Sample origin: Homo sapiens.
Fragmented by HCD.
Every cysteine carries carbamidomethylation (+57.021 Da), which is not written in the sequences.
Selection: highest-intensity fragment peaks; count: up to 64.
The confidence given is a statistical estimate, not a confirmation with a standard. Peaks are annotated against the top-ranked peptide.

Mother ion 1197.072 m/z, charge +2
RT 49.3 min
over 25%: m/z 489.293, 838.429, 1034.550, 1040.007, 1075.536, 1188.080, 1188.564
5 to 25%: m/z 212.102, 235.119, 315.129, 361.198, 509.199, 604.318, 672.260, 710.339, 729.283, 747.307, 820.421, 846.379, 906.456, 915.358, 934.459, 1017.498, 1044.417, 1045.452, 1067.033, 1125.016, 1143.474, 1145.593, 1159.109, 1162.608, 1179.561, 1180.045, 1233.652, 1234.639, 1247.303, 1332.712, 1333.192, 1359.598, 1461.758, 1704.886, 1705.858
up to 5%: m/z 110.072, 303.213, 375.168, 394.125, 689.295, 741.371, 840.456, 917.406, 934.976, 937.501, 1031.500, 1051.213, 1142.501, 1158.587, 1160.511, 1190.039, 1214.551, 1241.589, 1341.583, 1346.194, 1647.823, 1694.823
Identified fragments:
Imm-H	110.072
int PN	212.102
int PH	235.119
y2+	303.213
b3+	315.129
int PNY	375.168
y3+	489.293
b5-NH3+	509.199
y4+	604.318
b6-NH3+	672.260
b6+	689.295
b7-NH3+	729.283
y5+	741.371
int PNYGWE	747.307
y6-H2O+	820.421
y6+	838.429
b8-NH3+	915.358
y15++	934.459
y7+	937.501
y17-NH3++	1031.500
y8+	1034.550
y17++	1040.007
b9-NH3+	1044.417
y18-NH3++	1067.033
y18++	1075.536
b10-H2O+	1142.501
b10-NH3+	1143.474
y9-NH3+	1145.593
b10+	1160.511
y9+	1162.608
precursor-H2O++	1188.080
precursor-NH3++	1188.564
y10+	1233.652
y11+	1332.712
b12-H2O+	1341.583
b12+	1359.598
y12+	1461.758
y13+	1647.823
y14+	1704.886
Interpretation: QDAPNYGWEVAQPVPHDWRK
P(correct): 99%
Competing matches: none
Formula: C109H153N31O31
Calculated monoisotopic mass: 2392.1349 Da
Matched intensity: 81%
From protein: Thioredoxin reductase 2, mitochondrial (TXNRD2, Q9NNW7)
Position in protein: 108-127
Species: Homo sapiens